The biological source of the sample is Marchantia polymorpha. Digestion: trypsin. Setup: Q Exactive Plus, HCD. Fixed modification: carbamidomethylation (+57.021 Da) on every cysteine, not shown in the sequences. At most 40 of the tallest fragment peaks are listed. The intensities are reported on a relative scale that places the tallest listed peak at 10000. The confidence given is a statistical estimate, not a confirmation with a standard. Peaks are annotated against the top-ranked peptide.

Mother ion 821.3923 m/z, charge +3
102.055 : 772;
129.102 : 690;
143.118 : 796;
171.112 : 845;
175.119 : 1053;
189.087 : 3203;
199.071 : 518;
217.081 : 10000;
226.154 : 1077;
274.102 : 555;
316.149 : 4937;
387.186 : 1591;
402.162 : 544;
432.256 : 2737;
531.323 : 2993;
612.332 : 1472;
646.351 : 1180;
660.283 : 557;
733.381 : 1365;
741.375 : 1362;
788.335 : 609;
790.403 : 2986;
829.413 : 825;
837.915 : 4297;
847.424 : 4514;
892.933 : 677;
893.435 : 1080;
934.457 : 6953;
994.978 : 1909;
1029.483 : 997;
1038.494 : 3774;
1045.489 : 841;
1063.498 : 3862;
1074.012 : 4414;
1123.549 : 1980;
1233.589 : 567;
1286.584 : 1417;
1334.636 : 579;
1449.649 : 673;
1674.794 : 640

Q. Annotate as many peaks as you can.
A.
175.119,y1 +R
432.256,y4 +GSL
531.323,y5 +V
646.351,y6 +D
733.381,y7 +S
790.403,y8 +G
847.424,y9 +G
934.457,y10 +S
1063.498,y11 +E
837.915,y17++
994.978,y20++ +GEQ
1038.494,y21++ +S
1074.012,y22++ +A
1123.549,y23++ +V
217.081,b2 +SE
316.149,b3 +V
387.186,b4 +A
660.283,b7 +SGE
788.335,b8 +Q
1286.584,b13
829.413,y9-H2O
1045.489,y11-H2O
892.933,y18-H2O++
893.435,y18-NH3++
1029.483,y21-H2O++
199.071,b2-H2O
189.087,a2
143.118,int. VA-CO
171.112,int. VA
226.154,int. PK
274.102,int. SGE
402.162,int. SGEQ
612.332,int. PKDTGI
102.055,imm. E

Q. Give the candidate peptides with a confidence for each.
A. SEVASGEQPKDTGIESGGSDVGSLR (confidence 99%)